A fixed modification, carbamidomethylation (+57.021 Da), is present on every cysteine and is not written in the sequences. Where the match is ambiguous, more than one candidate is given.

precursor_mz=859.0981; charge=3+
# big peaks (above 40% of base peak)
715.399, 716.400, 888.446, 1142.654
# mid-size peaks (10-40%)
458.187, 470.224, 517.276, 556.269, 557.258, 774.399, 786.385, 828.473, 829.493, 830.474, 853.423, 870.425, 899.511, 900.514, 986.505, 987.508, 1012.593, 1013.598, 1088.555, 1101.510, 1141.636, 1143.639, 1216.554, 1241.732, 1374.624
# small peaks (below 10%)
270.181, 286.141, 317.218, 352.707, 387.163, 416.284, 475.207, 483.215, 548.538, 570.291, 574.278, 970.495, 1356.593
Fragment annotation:
517.276 → y4
774.399 → y7 +GTV
888.446 → y8 +N
987.508 → y9 +V
1088.555 → y10 +T
786.385 → b6
986.505 → b8 +SI
1101.510 → b9 +D
1216.554 → b10 +D
1374.624 → b12 +GT
387.163 → y3-NH3
870.425 → y8-H2O
970.495 → y9-NH3
1356.593 → b12-H2O
853.423 → parent-NH3^3
Rank 1: CINRLESIDDGTLTVNGTVINDR, fairly high
Modified residues: only the fixed ones
Chemical formula: C105H179N33O40S
Species: Bacillus atrophaeus
Observed mass: 2574.272 Da
Probably co-isolated: TTTGNVELAIPSDVAVK/2 at m/z 857.97, with y3 317.218, y4 416.284, b6 574.278, y8 828.473, y9 899.511, y10 1012.593, y11 1141.636

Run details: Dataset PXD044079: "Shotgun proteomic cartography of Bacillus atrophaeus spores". Origin (species): Bacillus atrophaeus ATCC 9372. Sample details: strain: ATCC 9372; material: spores; extract: SDS-PAGE single band, trypsin digest. Proteins were digested with trypsin. Analysis was carried out on Q Exactive HF.